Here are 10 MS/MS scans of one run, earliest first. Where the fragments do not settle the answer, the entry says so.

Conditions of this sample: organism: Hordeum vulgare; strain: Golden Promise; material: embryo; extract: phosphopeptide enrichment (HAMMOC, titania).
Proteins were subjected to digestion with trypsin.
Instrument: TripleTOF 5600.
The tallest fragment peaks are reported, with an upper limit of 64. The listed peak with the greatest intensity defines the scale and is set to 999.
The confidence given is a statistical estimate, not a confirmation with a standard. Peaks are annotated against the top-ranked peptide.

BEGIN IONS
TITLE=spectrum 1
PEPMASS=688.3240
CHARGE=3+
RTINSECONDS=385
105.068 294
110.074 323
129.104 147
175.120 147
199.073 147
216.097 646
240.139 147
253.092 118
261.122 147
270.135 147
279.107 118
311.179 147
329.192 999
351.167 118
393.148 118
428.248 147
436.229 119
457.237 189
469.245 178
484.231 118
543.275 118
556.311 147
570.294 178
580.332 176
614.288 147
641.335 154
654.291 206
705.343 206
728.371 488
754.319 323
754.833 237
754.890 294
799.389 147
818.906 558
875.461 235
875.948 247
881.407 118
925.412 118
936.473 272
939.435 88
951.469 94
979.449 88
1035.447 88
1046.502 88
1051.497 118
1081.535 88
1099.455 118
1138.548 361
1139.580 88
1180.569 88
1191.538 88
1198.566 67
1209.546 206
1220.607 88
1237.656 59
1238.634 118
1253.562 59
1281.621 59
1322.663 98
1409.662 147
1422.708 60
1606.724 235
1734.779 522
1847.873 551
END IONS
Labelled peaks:
175.120: y1
329.192: y3
754.319: y15²⁺
1606.724: y16
1847.873: y19
216.097: b2
457.237: b5
556.311: b6
1734.779: b18
469.245: y5-H3PO4
570.294: y6-H3PO4
641.335: y7-H3PO4
728.371: y8-H3PO4
936.473: y10-H3PO4
1051.497: y11-H3PO4
1209.546: y13-H3PO4
1322.663: y14-H3PO4
1409.662: y15-H3PO4
705.343: y15-H3PO4²⁺
754.890: y16-H3PO4²⁺
875.461: y19-H3PO4²⁺
979.449: y20-H2O²⁺
199.073: b2-NH3
1220.607: b13-NH3
818.906: b18-H3PO4²⁺
253.092: internal DH
110.074: immonium H
Peptide matches: {"SQLGAVSLASDHASATAS[Phospho]PGR": 0.95}

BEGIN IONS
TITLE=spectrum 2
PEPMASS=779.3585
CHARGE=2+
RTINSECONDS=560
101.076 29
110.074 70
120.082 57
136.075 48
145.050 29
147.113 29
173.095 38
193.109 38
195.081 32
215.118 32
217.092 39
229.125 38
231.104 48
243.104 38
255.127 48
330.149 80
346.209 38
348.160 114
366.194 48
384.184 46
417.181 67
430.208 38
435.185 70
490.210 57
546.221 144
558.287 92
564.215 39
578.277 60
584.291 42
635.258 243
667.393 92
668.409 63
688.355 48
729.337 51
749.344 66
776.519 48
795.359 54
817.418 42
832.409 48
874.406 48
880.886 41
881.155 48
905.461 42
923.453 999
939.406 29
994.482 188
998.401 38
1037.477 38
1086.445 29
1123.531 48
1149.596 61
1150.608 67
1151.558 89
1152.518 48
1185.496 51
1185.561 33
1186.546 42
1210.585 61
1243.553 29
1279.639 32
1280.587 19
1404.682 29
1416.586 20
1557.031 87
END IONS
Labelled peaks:
147.113: y1
346.209: y4
558.287: y6
923.453: y10
994.482: y11
1123.531: y12
1210.585: y13
348.160: b3
435.185: b4
635.258: b6
905.461: y10-H2O
330.149: b3-H2O
417.181: b4-H2O
546.221: b5-H2O
173.095: a2
120.082: immonium F
Peptide matches: {"[Acetyl]-ASFSEAPPGNPDAGAK": 0.90}

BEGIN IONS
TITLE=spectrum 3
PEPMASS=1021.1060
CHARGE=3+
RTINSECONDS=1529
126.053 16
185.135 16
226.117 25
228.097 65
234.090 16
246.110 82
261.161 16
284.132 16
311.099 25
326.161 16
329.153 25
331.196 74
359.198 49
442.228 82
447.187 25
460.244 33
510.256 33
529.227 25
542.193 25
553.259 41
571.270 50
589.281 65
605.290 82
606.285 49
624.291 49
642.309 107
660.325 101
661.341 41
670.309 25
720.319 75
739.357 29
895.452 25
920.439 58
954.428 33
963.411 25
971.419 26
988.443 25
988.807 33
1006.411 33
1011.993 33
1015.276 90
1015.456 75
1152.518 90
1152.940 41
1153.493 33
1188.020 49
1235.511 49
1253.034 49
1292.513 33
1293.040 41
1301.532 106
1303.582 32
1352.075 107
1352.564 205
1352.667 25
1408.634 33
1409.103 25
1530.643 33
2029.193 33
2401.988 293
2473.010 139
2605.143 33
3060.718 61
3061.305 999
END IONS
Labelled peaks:
261.161: y2
605.290: y6
720.319: y7
920.439: y9
1530.643: y14
2401.988: y22
2473.010: y23
1301.532: y24²⁺
1352.075: y25²⁺
1408.634: y26²⁺
246.110: b3
359.198: b4
460.244: b5
589.281: b6
660.325: b7
1152.518: y22-H3PO4²⁺
1188.020: y23-H3PO4²⁺
1292.513: y24-H2O²⁺
1293.040: y24-NH3²⁺
2605.143: y25-H3PO4
228.097: b3-H2O
442.228: b5-H2O
571.270: b6-H2O
642.309: b7-H2O
739.357: b8-H2O
1409.103: b28-H3PO4²⁺
988.443: prec-H3PO4³⁺
3061.305: prec
670.309: internal PSQLDE
Peptide matches: {"SSALTEAPSQLDESDS[Phospho]KAEDTVDGTGENK": 0.70, "SSALTEAPSQLDES[Phospho]DSKAEDTVDGTGENK": 0.10, "SSALTEAPS[Phospho]QLDESDSKAEDTVDGTGENK": 0.05}

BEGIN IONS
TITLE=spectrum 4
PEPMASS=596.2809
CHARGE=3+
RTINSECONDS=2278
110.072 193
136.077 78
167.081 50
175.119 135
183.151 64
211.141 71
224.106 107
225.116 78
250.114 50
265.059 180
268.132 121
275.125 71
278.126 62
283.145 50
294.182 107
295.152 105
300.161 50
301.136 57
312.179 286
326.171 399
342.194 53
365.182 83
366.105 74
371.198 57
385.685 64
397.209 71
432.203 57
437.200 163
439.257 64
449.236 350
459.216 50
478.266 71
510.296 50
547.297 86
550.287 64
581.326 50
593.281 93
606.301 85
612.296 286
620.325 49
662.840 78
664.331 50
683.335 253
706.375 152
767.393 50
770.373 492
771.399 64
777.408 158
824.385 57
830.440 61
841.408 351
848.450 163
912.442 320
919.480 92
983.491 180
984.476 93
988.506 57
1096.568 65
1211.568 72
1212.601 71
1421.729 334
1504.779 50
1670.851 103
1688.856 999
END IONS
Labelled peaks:
175.119: y1
312.179: y2
449.236: y3
612.296: y4
683.335: y5
770.373: y6
385.685: y6²⁺
841.408: y7
912.442: y8
983.491: y9
1096.568: y10
606.301: y11²⁺
662.840: y12²⁺
1421.729: y13
265.059: b2
366.105: b3
295.152: y2-NH3
432.203: y3-NH3
824.385: y7-NH3
1504.779: y14-H2O
167.081: b2-H3PO4
268.132: b3-H3PO4
365.182: b4-H3PO4
478.266: b5-H3PO4
706.375: b7-H3PO4
777.408: b8-H3PO4
848.450: b9-H3PO4
919.480: b10-H3PO4
275.125: internal HH
326.171: internal PLD
439.257: internal PLDL
510.296: internal PLDLA
581.326: internal PLDLAA
110.072: immonium H
136.077: immonium Y
Peptide matches: {"S[Phospho]PTPLDLAAASAYHHR": 0.98}

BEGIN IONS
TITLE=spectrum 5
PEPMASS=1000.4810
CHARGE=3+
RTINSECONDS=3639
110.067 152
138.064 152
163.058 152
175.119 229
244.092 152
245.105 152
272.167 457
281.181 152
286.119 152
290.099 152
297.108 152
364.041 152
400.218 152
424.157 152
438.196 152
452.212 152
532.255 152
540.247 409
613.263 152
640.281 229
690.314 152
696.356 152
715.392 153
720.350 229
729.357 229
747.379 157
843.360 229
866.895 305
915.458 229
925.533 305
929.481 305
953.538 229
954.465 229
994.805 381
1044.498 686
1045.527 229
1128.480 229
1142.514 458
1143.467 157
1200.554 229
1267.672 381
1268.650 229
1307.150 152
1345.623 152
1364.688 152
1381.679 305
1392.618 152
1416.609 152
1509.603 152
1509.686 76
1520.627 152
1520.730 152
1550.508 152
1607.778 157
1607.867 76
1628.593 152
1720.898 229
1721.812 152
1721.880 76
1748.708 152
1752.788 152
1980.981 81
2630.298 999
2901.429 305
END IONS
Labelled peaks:
175.119: y1
272.167: y2
843.360: y7
640.281: y11²⁺
1392.618: y12
866.895: y15²⁺
1267.672: b12
1381.679: b13
1607.778: b15
1720.898: b16
929.481: b17²⁺
1044.498: y10-H3PO4
1520.730: y14-H3PO4
1045.527: y20-H3PO4²⁺
1364.688: b13-NH3
2630.298: b25-H3PO4
994.805: prec-NH3³⁺
Peptide matches: {"LRESQTPLLGGDNPELHPSDFSGVT[Phospho]PR": 0.45, "LRESQTPLLGGDNPELHPS[Phospho]DFSGVTPR": 0.25, "LRESQTPLLGGDNPELHPSDFS[Phospho]GVTPR": 0.20}

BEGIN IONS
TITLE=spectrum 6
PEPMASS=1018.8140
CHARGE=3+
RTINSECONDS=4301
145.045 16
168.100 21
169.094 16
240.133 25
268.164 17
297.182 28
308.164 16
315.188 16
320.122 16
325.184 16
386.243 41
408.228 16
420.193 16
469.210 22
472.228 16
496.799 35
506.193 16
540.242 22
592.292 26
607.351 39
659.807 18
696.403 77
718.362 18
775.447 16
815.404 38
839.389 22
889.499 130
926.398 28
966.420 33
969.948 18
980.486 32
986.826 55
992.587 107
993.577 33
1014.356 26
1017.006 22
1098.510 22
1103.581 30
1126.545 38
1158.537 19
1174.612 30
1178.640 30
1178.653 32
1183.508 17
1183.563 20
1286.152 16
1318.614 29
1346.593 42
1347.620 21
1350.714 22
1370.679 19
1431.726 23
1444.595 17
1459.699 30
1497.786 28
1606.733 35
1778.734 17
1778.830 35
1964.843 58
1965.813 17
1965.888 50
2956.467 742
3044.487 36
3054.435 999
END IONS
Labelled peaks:
386.243: y4
696.403: y8
992.587: y11
496.799: y11²⁺
1178.653: y13
1350.714: y15
1497.786: y16
1444.595: b15
469.210: b5-H3PO4
839.389: b10-H3PO4
420.193: b10-H3PO4²⁺
926.398: b11-H3PO4
1126.545: b13-H3PO4
1183.563: b14-H3PO4
1346.593: b15-H3PO4
1459.699: b16-H3PO4
1606.733: b17-H3PO4
1778.830: b19-H3PO4
1964.843: b21-H3PO4
3054.435: prec
Peptide matches: {"[Acetyl]-S[Phospho]RGGSAGGGQSSLGYLFGDGEPAKPAAAPAAK": 0.65, "[Acetyl]-SRGGS[Phospho]AGGGQSSLGYLFGDGEPAKPAAAPAAK": 0.20}

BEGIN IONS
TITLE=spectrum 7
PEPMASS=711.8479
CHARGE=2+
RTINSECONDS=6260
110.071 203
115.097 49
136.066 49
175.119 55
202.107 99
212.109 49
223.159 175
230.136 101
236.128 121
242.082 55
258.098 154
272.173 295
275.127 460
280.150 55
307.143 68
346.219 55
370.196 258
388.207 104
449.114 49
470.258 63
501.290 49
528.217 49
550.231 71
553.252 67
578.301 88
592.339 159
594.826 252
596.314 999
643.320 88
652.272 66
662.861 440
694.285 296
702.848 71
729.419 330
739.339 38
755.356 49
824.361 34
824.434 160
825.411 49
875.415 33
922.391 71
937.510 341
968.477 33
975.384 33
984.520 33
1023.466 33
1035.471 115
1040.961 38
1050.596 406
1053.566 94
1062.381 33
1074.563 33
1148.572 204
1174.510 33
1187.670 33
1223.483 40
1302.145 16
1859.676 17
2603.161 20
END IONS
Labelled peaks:
175.119: y1
272.173: y2
694.285: y6
922.391: y8
1035.471: y9
1148.572: y10
643.320: y11²⁺
275.127: b2
388.207: b3
501.290: b4
729.419: b6
984.520: b9
596.314: y6-H3PO4
824.434: y8-H3PO4
937.510: y9-H3PO4
1050.596: y10-H3PO4
1187.670: y11-H3PO4
370.196: b3-H2O
1053.566: b10-H3PO4
662.861: prec-H3PO4²⁺
702.848: prec-H2O²⁺
110.071: immonium H
Peptide matches: {"HHILLDPSAS[Phospho]PR": 0.98}

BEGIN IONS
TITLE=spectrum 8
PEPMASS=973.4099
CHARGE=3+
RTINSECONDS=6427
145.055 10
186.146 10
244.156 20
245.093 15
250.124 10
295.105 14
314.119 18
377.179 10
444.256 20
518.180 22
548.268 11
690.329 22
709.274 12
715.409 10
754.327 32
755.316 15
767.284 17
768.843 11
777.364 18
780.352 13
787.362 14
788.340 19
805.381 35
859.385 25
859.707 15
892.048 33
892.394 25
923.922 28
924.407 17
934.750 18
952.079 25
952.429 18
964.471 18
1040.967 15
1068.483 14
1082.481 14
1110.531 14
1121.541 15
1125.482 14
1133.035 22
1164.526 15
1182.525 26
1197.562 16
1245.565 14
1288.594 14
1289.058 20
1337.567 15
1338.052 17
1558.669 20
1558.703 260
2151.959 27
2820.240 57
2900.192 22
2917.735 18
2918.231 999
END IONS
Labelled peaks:
444.256: y4
715.409: y7
1110.531: y10
1197.562: y11
768.843: y14²⁺
1040.967: y19²⁺
2151.959: y20
1133.035: y21²⁺
1337.567: y24²⁺
892.048: y24³⁺
245.093: b2
767.284: b6
1338.052: b24²⁺
1245.565: y23-NH3²⁺
1288.594: y24-H3PO4²⁺
314.119: b3-H3PO4
924.407: b17-H3PO4²⁺
1289.058: b24-H3PO4²⁺
952.079: prec-CH4SO³⁺
2918.231: prec
Peptide matches: {"M[Oxidation]PS[Phospho]QNIADESNVSHDSHEETAVEAPK": 0.90}

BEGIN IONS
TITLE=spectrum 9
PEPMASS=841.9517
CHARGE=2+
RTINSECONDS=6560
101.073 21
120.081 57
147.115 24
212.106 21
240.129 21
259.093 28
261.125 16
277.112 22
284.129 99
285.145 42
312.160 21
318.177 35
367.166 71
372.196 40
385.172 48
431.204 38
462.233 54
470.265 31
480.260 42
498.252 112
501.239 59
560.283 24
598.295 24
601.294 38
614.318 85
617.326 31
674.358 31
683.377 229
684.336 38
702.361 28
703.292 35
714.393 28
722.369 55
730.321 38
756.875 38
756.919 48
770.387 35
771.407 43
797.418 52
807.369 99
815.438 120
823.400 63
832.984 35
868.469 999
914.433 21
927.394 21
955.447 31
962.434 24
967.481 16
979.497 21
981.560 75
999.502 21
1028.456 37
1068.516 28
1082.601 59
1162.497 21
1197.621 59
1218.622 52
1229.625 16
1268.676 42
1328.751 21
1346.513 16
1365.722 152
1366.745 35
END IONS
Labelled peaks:
147.115: y1
868.469: y8
981.560: y9
1082.601: y10
1197.621: y11
1268.676: y12
1365.722: y13
683.377: y13²⁺
318.177: b3
601.294: b6
815.438: b8
674.358: y13-H2O²⁺
684.336: b7-H2O
797.418: b8-H2O
385.172: internal PADT
498.252: internal PADTI
120.081: immonium F
Peptide matches: {"GIFPADTIPPLVEADK": 0.90}

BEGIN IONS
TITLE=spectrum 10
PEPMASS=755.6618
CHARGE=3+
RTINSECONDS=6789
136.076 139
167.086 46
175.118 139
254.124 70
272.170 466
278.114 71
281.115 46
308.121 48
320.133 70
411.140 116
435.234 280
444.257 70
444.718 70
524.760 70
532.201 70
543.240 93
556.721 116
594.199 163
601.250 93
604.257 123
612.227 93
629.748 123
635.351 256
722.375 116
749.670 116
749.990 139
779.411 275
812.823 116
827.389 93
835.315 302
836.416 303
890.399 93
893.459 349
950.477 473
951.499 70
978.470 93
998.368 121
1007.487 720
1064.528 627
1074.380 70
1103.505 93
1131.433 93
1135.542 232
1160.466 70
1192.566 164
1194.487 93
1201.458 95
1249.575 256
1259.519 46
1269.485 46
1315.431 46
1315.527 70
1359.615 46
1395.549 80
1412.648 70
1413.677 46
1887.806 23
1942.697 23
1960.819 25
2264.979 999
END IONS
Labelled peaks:
175.118: y1
272.170: y2
435.234: y3
635.351: y5
722.375: y6
779.411: y7
836.416: y8
893.459: y9
950.477: y10
1007.487: y11
1064.528: y12
1135.542: y13
1192.566: y14
1249.575: y15
1412.648: y16
827.389: y19²⁺
411.140: b3
1201.458: b13
629.748: b14²⁺
1315.527: b15
890.399: y21-H2O²⁺
594.199: b6-H2O
835.315: b9-H2O
998.368: b10-H2O
556.721: b12-H2O²⁺
1103.505: b13-H3PO4
749.670: prec-H2O³⁺
749.990: prec-NH3³⁺
278.114: internal YGG
308.121: internal GSY
136.076: immonium Y
Peptide matches: {"SRS[Phospho]GSGPGSYGGAGGGGGGSSLYPR": 0.45, "S[Phospho]RSGSGPGSYGGAGGGGGGSSLYPR": 0.35, "SRSGS[Phospho]GPGSYGGAGGGGGGSSLYPR": 0.15}